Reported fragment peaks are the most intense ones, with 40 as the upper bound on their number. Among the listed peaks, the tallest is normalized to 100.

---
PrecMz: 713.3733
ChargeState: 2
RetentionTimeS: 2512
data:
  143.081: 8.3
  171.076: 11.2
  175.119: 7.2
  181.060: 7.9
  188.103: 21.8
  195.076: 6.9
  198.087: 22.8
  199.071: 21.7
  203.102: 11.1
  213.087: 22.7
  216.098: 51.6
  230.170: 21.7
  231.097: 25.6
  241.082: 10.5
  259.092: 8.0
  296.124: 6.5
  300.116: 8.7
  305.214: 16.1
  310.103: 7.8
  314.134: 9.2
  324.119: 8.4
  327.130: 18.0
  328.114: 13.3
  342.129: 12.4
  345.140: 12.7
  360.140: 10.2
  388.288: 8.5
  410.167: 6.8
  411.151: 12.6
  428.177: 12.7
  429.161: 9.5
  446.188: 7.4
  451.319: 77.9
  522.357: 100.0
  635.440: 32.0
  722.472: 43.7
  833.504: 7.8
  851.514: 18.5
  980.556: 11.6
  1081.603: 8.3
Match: NTETEESLAK[+304.2071]
Confidence in the match: high
PTMs: a TMTpro tag on K10 | Monoisotopic mass: 1424.7319 Da | Explained intensity: 82% | Bonds covered: 8 of 9 | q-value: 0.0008 | Residues the ladder does not order: N1-T2
Assigned peaks:
* 522.36 = y2
* 451.32 = y1
* 216.10 = b2
* 722.47 = y4
* 635.44 = y3
* 231.10 = int. TE
* 198.09 = b2-H2O
* 213.09 = int. TE-H2O
* 188.10 = a2
* 199.07 = b2-NH3
* 851.51 = y5
* 327.13 = b3-H2O
* 305.21 = tag ion
* 328.11 = b3-NH3
* 345.14 = b3
* 428.18 = b4-H2O
* 342.13 = int. ETE-H2O
* 980.56 = y6
* 203.10 = int. TE-CO
* 241.08 = int. EE-H2O
* 360.14 = int. ETE
* 429.16 = b4-NH3
* 1081.60 = y7
* 259.09 = int. EE
* 833.50 = y5-H2O
* 446.19 = b4

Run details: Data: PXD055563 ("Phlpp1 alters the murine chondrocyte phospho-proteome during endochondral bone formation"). The sample was obtained from Mus musculus. Recorded for this sample: material: chondrocytes; extract: total protein (unenriched); fraction: 04. Cleavage enzyme: trypsin. For these measurements the instrument was Orbitrap Fusion Lumos.